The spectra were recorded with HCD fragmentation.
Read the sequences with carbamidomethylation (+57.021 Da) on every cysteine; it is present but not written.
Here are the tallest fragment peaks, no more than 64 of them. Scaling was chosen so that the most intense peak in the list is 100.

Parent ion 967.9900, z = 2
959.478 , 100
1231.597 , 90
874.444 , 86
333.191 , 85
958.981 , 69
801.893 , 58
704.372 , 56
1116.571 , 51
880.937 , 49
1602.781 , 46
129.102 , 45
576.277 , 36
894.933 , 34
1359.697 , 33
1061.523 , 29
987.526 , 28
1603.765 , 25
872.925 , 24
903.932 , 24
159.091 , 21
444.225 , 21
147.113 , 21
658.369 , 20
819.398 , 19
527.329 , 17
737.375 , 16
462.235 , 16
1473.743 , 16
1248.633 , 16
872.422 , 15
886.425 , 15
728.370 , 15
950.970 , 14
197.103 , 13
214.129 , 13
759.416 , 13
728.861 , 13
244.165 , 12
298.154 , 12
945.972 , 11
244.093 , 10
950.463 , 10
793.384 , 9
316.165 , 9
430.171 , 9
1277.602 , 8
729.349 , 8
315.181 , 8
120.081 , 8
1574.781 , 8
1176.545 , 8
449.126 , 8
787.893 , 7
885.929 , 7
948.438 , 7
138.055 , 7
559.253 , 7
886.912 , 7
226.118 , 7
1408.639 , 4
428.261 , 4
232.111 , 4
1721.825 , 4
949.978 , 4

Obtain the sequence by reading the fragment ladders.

The 2+ precursor at m/z 967.9900 corresponds to a neutral mass of 1933.965 Da.

Starting from water plus a proton (19.018), the y series reads from the C-terminus:
y1 147.113: +128.095 = K
y2 333.191: +186.078 = W
y3 462.235: +129.044 = E
y4 576.277: +114.042 = N
y5 704.372: +128.095 = K
y6 819.398: +115.026 = D
y7 948.438: +129.040 = E
y8 1061.523: +113.085 = L/I
y9 1176.545: +115.022 = D
y10 1277.602: +101.057 = T
y11 1408.639: +131.037 = M
y? 1721.825: +313.186 = an open gap
End of the y ladder to MH+: 213.15 = an open gap

b ladder (N-terminus first), start = proton (1.007):
b2 214.129: +213.122 = maybe G + R, or N + V; order not shown
b4 428.261: +214.132 = maybe L/I + T; order not shown
b5 527.329: +99.068 = V
b6 658.369: +131.040 = M
b7 759.416: +101.047 = T
b8 874.444: +115.028 = D
b9 987.526: +113.082 = L/I
b10 1116.571: +129.045 = E
b11 1231.597: +115.026 = D
b12 1359.697: +128.100 = K
b13 1473.743: +114.046 = N
b14 1602.781: +129.038 = E
Last b ion to MH+ minus water: 314.18 = maybe K + W; order not shown

So far the sequence reads [213.122 Da][214.132 Da]VMTDLEDKNEWK, with masses in place of the unread parts. L = Leu or Ile.

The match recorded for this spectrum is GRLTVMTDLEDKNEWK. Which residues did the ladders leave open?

Gap 213.122 -> GR (213.123)
Gap 214.132 -> LT (214.132)
Total: 1933.957 Da calculated, 1933.965 Da from the precursor.

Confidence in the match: 0.99
Matched peaks:
* 959.48 = precursor-NH3++
* 1231.60 = b11+
* 874.44 = b8+
* 333.19 = y2+
* 958.98 = precursor-H2O++
* 801.89 = b14++
* 704.37 = y5+
* 1116.57 = b10+
* 1602.78 = b14+
* 129.10 = y1-H2O+
* 576.28 = y4+
* 894.93 = b15++
* 1359.70 = b12+
* 1061.52 = y8+
* 987.53 = b9+
* 159.09 = immonium W
* 444.23 = y3-H2O+
* 147.11 = y1+
* 658.37 = b6+
* 819.40 = y6+
* 527.33 = b5+
* 737.38 = b13++
* 462.24 = y3+
* 1473.74 = b13+
* 886.43 = b15-NH3++
* 728.37 = b13-H2O++
* 197.10 = b2-NH3+
* 214.13 = b2+
* 759.42 = b7+
* 728.86 = b13-NH3++
* 244.09 = internal NE
* 793.38 = b14-NH3++
* 316.17 = y2-NH3+
* 430.17 = internal NEW
* 1277.60 = y10+
* 315.18 = y2-H2O+
* 1574.78 = a14+
* 1176.55 = y9+
* 885.93 = b15-H2O++
* 948.44 = y7+
* 559.25 = y4-NH3+
* 1408.64 = y11+
* 428.26 = b4+
* 1721.83 = y14+